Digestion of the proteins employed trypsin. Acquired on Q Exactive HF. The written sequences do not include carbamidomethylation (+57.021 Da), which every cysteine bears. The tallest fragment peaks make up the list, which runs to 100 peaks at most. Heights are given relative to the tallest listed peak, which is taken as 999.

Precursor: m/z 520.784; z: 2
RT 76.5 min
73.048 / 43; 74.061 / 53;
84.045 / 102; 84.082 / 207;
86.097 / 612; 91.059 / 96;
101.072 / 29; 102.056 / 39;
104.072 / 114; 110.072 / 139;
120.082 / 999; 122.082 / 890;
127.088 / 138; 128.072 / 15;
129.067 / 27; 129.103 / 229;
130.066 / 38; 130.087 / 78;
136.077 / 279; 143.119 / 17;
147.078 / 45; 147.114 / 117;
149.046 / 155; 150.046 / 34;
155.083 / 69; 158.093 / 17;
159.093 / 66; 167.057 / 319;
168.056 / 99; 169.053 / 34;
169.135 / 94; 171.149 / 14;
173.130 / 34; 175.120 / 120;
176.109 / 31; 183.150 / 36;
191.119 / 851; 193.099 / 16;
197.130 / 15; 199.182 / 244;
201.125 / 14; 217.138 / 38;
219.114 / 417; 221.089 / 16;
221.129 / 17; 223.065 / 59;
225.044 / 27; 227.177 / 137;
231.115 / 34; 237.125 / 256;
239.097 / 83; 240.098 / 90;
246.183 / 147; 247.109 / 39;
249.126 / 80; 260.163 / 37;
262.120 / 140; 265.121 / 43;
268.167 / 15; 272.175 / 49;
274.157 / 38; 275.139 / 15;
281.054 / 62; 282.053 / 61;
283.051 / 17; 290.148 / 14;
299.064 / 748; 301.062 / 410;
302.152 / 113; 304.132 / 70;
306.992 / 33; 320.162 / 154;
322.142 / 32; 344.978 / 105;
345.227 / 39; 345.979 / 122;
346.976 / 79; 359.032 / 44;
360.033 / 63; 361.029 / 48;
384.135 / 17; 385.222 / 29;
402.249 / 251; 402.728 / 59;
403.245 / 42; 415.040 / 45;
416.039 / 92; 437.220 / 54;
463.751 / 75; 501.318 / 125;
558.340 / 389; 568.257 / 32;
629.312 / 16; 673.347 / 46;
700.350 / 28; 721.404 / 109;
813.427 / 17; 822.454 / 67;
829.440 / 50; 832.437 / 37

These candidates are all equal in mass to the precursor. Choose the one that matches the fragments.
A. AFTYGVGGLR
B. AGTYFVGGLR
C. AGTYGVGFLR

(A)
b and y ions with a match: 9 for A, 5 for B and 2 for C.

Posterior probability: 99%
Identified fragments: T immonium at 74.061; L/I immonium at 86.097; F immonium at 120.082; Y immonium at 136.077; y1-NH3 at 158.093; y1 at 175.120; a2 at 191.119; b2 at 219.114; b3-H2O at 302.152; internal-TYG-H2O at 304.132; b3 at 320.162; internal-TYG at 322.142; y3 at 345.227; y4-NH3 at 385.222; y4 at 402.249; y8-H2O^2 at 402.728; y5 at 501.318; y6 at 558.340; y7 at 721.404; y8 at 822.454